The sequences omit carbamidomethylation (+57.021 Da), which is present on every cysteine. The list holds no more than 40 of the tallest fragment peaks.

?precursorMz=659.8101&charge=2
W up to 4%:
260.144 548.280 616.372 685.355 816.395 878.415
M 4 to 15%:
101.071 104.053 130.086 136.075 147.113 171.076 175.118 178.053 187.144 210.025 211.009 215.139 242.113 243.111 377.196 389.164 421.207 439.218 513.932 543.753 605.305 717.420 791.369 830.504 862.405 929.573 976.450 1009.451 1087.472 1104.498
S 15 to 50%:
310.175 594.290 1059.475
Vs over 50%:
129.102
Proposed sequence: MKGGEMFVEYK, 0.99
Modified residues: none
Formula: C59H91N13O17S2
Mass error: -3.1 ppm
Source protein: Trans-sialidase (C3747_268g35, A0A2V2VFM9)
Organism: Trypanosoma cruzi
Precursor neutral mass: 1317.606 Da
Residues the ladder does not order: G3-E5, F7-V8
Assignments:
| m/z | ion |
|---|---|
| 147.113 | y1+ |
| 310.175 | y2+ |
| 439.218 | y3+ |
| 685.355 | y5+ |
| 816.395 | y6+ |
| 1059.475 | y9+ |
| 594.290 | y10++ |
| 260.144 | b2+ |
| 1009.451 | b9+ |
| 129.102 | y1-H2O+ |
| 130.086 | y1-NH3+ |
| 421.207 | y3-H2O+ |
| 243.111 | b5-H2O++ |
| 104.053 | imm M |
| 136.075 | imm Y |
Apparently also in the isolation window: TLQNAGELDMAR/2 at m/z 659.83, with y1+ 175.118, b2+ 215.139, y3+ 377.196, y5+ 605.305, y7+ 791.369, y8+ 862.405, y9+ 976.450

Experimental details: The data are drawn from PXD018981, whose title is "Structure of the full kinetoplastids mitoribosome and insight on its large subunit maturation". The study covers Leishmania tarentolae and Trypanosoma cruzi cruzi. The peptides come from proteins digested with trypsin. What were the spectra measured on? Q Exactive.